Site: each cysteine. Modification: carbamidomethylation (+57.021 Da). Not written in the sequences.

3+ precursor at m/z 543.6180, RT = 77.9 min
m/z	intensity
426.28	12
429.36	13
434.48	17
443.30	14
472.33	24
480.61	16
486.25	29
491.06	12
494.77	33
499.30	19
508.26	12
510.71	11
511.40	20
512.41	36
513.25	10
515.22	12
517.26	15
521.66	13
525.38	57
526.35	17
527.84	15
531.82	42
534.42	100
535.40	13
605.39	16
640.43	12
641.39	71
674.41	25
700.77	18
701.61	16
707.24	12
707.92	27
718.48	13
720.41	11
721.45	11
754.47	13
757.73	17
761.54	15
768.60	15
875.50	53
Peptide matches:
1. HIFYLSNIENNVR[Label:13C(6)15N(4)] - 98%
Theoretical neutral mass: 1627.8346 Da
Mass error: -1.5 ppm
Explained intensity: 28%
Bonds covered: 5 of 12
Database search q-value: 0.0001
Source protein: 3-hydroxy-3-methylglutaryl coenzyme A synthase (mvaS, A0A0H3KAI2)
Position in protein: 370-382
Protein's organism: Staphylococcus aureus
Measured neutral mass: 1627.832 Da
Residues the ladder does not order: H1-L5, N10-R13
Interpreted peaks:
| m/z | ion |
|---|---|
| 494.77 | b8^2 |
| 512.41 | y4 |
| 513.25 | y4+i |
| 641.39 | y5 |
| 674.41 | b5 |
| 754.47 | y6 |
| 761.54 | b6 |
| 875.50 | b7 |

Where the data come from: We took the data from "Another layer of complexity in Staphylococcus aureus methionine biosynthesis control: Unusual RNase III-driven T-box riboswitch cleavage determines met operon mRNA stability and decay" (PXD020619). The material is from Staphylococcus aureus subsp. aureus str. Newman. Protease: trypsin. Dissociation method: CID. Fragment masses are of low resolution, good to about 0.5 m/z.